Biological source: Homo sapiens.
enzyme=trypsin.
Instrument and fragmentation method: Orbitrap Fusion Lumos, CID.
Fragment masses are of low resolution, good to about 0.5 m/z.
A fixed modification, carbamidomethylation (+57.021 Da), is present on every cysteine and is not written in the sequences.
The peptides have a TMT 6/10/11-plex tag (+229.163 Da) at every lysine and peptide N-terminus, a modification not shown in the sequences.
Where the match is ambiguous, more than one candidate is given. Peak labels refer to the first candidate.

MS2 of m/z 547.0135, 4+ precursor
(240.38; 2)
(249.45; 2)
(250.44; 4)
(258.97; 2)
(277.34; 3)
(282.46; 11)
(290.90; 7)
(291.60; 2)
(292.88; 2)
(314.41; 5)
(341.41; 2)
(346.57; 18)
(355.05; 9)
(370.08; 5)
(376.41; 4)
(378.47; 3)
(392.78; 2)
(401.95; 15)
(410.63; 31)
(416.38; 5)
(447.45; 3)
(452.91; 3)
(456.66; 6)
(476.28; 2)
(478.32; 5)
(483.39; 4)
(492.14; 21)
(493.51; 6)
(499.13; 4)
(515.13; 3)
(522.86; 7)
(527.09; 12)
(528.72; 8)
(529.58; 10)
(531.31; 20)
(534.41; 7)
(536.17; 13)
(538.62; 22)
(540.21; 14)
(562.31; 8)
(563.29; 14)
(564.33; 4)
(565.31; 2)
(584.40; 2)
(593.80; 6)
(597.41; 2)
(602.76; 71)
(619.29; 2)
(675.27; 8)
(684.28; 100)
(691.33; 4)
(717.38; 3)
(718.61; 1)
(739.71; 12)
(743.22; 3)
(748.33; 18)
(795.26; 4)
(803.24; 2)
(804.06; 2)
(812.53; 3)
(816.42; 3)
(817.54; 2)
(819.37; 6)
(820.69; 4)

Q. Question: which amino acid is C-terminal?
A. Arginine, symbol R.

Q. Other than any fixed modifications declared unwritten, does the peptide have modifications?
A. Yes, it is modified: oxidation on M3.

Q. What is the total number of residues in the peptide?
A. Length: 15 residues.

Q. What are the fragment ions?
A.
mz,ion
684.28,y10^2
602.76,y9^2
748.33,y11^2
401.95,y9^3
563.29,b3
528.72,y8^2
819.37,b5
478.32,y7^2
416.38,b2
691.33,b4
564.33,b3 isotope
816.42,b11^2

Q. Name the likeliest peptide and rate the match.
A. GEM(+15.99)QQYFTYHTHIER
ID confidence: 0.99

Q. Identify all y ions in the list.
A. y7, y8, y9, y10 and y11.

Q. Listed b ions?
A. b2, b3, b4, b5 and b11.